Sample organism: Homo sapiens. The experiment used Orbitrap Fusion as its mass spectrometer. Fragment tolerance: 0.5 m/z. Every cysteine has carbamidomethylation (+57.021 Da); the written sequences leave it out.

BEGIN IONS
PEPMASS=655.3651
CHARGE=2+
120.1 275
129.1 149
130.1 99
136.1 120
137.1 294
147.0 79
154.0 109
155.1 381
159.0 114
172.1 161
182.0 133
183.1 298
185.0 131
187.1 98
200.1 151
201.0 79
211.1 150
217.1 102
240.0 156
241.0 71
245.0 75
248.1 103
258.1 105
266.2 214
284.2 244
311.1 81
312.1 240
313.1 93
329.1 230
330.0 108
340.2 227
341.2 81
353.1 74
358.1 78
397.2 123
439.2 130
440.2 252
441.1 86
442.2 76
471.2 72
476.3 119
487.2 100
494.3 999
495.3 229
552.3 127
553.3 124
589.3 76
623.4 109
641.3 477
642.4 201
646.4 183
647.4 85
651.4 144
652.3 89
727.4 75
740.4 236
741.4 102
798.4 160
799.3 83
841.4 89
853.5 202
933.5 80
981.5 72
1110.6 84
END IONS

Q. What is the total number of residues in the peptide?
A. Number of residues: 11.

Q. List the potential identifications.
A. QAEQLVFPLEK(+8.01)
Posterior probability: 99%

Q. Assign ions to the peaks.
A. 120.1 (F immonium); 137.1 (y1-H2O); 155.1 (y1); 172.1 (a2); 182.0 (b2-H2O); 183.1 (b2-NH3); 200.1 (b2); 266.2 (y2-H2O); 284.2 (y2); 311.1 (b3-H2O); 312.1 (b3-NH3); 329.1 (b3); 397.2 (y3); 439.2 (b4-H2O); 440.2 (b4-NH3); 441.1 (b4-NH3 13C); 476.3 (y4-H2O); 494.3 (y4); 495.3 (y4 13C); 552.3 (b5-H2O); 623.4 (y5-H2O); 641.3 (y5); 642.4 (y5 13C); 646.4 (precursor-H2O^2+); 651.4 (b6-H2O); 740.4 (y6); 741.4 (y6 13C); 798.4 (b7-H2O); 853.5 (y7); 981.5 (y8); 1110.6 (y9)

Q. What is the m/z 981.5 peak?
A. The peak at m/z 981.5 is assigned to y8, which represents the last 8 residues (QLVFPLEK), charge 1+.

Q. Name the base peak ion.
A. The peak at m/z 494.3 is assigned to y4, which represents the last 4 residues (PLEK), charge 1+.